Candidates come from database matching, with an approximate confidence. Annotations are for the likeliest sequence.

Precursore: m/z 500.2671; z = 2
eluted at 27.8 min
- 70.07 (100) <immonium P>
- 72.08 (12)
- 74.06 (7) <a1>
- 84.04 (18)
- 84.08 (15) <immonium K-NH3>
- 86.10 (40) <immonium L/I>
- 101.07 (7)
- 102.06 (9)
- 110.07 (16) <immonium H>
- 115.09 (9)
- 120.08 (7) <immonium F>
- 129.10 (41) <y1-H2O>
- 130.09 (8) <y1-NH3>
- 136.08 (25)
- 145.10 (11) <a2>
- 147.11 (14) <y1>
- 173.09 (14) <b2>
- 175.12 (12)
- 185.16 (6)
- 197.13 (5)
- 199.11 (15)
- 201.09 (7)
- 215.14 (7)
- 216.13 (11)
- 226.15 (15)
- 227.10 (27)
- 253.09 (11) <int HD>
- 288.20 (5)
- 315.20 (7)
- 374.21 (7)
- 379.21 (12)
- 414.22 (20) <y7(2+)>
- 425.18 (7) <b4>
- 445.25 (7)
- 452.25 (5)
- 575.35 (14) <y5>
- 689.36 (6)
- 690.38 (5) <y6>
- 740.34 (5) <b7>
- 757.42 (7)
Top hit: TAHDPAFIK
Assignment confidence: 99%
Alternatives: n/a
Theoretical neutral mass: 998.5185 Da
Precursor error: +1.1 ppm
Bonds covered: 5 of 8
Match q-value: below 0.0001
From protein: Ferredoxin (RAM_05220, A0A9R0U6F0)
Species: Amycolatopsis mediterranei
Neutral mass: 998.520 Da
Order not shown by the fragments: T1-A2, P5-F7

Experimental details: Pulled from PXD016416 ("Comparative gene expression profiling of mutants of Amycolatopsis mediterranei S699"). This one is from Amycolatopsis mediterranei S699. The sample: material: cells. For digestion, trypsin was used. The measurements were made on Q Exactive.